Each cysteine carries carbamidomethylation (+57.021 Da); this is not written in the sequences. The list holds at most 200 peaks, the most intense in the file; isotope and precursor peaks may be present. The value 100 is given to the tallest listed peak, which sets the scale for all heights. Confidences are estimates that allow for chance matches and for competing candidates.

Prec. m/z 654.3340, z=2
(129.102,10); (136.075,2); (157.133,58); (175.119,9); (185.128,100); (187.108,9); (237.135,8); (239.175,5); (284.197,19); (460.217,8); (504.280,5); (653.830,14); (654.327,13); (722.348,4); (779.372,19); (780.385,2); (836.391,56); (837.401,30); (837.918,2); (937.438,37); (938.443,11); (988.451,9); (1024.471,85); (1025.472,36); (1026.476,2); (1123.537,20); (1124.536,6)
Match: ALVSTGGSMSIER - almost certain
Modified residues: none
Error: -1.3 ppm
Share of listed intensity explained: 89%
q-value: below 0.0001
Protein match: DUF945 domain-containing protein (PP_1230, Q88NH9)
Position in protein: 48-60
Protein's organism: Pseudomonas putida
Neutral mass: 1306.653 Da
Residues whose order the peaks leave open: A1-L2, S8-M9, S10-E12
What each peak is: 157.133 a_2 | 175.119 y_1 | 185.128 b_2 | 187.108 internal-VS | 284.197 b_3 | 460.217 y_9-H2O²⁺ | 504.280 y_4 | 722.348 y_6 | 779.372 y_7 | 836.391 y_8 | 837.401 y_8 13C | 937.438 y_9 | 938.443 y_9 13C | 1024.471 y_10 | 1025.472 y_10 13C | 1026.476 y_10 13C2 | 1123.537 y_11 | 1124.536 y_11 13C

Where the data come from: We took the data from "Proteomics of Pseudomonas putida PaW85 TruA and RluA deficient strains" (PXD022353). Species sampled: Pseudomonas putida KT2440. The sample: strain: PaW85 (KT2440 isogenic); material: whole cells; genotype: truA deletion; medium: M9 glucose + casamino acids; time: mid-log phase. Digestion: trypsin. The mass spectrometer used for acquisition was LTQ Orbitrap XL.